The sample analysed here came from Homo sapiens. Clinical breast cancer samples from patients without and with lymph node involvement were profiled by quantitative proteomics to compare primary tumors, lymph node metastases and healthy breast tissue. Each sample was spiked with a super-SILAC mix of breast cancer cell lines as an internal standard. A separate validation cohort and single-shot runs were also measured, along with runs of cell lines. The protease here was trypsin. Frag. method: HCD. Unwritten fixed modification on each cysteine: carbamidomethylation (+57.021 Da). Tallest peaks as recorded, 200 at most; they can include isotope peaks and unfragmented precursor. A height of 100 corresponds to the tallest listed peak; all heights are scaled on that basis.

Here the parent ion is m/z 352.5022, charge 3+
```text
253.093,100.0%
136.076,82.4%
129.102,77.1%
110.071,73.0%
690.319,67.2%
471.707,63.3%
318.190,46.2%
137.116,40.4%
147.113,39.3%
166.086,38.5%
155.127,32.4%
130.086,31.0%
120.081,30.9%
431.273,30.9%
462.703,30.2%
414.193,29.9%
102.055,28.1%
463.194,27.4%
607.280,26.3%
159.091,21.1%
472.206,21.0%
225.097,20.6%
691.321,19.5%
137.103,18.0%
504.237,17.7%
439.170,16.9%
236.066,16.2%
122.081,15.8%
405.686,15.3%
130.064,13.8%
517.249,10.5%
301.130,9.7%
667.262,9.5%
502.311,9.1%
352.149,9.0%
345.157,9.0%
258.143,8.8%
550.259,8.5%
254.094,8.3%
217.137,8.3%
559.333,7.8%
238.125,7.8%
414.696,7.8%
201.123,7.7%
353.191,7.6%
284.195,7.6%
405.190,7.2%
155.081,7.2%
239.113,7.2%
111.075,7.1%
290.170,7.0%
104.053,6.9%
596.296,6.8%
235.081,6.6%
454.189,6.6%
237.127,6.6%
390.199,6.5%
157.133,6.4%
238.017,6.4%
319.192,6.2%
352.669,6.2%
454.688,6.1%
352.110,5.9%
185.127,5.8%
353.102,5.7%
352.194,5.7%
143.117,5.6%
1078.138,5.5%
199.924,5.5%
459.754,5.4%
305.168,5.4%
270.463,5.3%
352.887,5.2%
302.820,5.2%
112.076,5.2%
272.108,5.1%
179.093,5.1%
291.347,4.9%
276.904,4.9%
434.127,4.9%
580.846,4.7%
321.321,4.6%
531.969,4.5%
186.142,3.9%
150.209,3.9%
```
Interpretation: IDHWNNEK (confidence 99%)
Intensity explained: 42%
Bonds covered: 6 of 7
From protein: Tumor protein p63-regulated gene 1 protein (TPRG1, Q6ZUI0)
Location: 102-109
Observed mass: 1054.485 Da
What each peak is: 147.11 -> y(1), 390.20 -> y(3), 504.24 -> y(4), 690.32 -> y(5), 414.19 -> y(6)++, 471.71 -> y(7)++, 129.10 -> y(1)-H2O, 130.09 -> y(1)-NH3, 258.14 -> y(2)-H2O, 405.19 -> y(6)-H2O++, 462.70 -> y(7)-H2O++, 463.19 -> y(7)-NH3++, 201.12 -> a(2), 439.17 -> int. DHW, 102.06 -> imm E, 110.07 -> imm H, 159.09 -> imm W, 111.08 -> imm H M+1, 414.70 -> y(6)++ M+1, 472.21 -> y(7)++ M+1, 691.32 -> y(5) M+1